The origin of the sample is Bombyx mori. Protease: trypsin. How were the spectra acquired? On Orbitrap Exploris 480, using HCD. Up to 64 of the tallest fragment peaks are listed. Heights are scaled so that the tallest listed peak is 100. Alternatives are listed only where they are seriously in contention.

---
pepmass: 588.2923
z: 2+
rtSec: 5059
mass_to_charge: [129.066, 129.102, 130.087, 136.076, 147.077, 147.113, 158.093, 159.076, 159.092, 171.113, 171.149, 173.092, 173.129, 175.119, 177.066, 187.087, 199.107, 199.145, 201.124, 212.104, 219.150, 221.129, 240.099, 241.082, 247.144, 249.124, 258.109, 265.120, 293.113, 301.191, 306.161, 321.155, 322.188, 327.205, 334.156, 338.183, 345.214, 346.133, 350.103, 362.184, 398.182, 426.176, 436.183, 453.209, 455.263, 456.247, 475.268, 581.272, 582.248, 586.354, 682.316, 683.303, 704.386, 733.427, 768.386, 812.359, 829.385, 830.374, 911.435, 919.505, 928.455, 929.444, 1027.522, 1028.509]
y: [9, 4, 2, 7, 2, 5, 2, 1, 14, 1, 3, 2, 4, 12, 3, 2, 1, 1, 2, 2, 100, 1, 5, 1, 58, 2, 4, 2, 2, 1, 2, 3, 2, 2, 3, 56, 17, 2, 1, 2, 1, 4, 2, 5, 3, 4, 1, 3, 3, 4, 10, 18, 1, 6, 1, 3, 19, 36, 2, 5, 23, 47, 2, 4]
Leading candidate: FVVFTQ(deam)DYR, 95%
Formula: C56H78N12O16
Calculated monoisotopic mass: 1174.5659 Da
Precursor mass error: +3.5 ppm
Share of listed intensity explained: 66%
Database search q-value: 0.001
Neutral mass: 1174.570 Da
Residues whose order the peaks leave open: none
Fragment assignments: 175.119 -> y1; 338.183 -> y2; 453.209 -> y3; 582.248 -> y4; 683.303 -> y5; 830.374 -> y6; 929.444 -> y7; 1028.509 -> y8; 247.144 -> b2; 158.093 -> y1-NH3; 321.155 -> y2-NH3; 436.183 -> y3-NH3; 812.359 -> y6-H2O; 911.435 -> y7-H2O; 475.268 -> b4-H2O; 219.150 -> a2; 171.149 -> int VV-CO; 199.145 -> int VV; 221.129 -> int FT-CO; 249.124 -> int FT; 136.076 -> imm Y